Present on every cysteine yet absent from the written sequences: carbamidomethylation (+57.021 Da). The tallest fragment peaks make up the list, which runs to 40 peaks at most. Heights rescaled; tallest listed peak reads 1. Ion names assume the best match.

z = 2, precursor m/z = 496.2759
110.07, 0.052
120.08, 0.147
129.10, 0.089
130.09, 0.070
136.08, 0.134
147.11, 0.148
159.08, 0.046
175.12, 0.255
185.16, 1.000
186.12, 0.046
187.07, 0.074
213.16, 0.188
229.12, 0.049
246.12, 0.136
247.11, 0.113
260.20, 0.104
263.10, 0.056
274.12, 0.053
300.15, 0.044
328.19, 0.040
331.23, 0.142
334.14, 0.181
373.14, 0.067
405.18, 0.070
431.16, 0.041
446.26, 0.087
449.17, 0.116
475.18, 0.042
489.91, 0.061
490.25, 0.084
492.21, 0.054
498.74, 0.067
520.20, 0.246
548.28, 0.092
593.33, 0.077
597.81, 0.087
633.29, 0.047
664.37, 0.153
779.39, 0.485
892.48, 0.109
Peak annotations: 185.16 a2, 779.39 y7, 213.16 b2, 334.14 int(DAF), 664.37 y6, 147.11 y1, 120.08 immonium F, 331.23 y3, 449.17 int(DAFD), 892.48 y8, 260.20 y2, 129.10 y1-H2O, 446.26 y4, 593.33 y5, 187.07 int(DA), 405.18 int(AFDA), 130.09 y1-NH3, 263.10 int(FD), 229.12 int(LD), 159.08 int(DA-CO), 300.15 int(LDA), 328.19 b3
Sequence: VLDAFDAIK (prob. 0.99)
Modified residues: none
Formula: C46H74N10O14
Calculated mass: 990.5386 Da
Precursor mass error: -1.4 ppm
Share of listed intensity explained: 67%
Bonds covered: 8 of 8
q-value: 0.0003
Species: Salmo salar
Precursor neutral mass: 990.537 Da
Order not shown by the fragments: none

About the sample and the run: Sample from Salmo salar. Serum diluted in Tris/SDS buffer, reduced with DTT, FASP clean-up, iodoacetamide alkylation, trypsin digestion, C18 StageTip desalting; 60 min C18 nanoLC gradient, Q Exactive data-dependent top-12 HCD, label-free. Sample details: material: blood serum. Digestion was done with trypsin. Acquired on Q Exactive with HCD.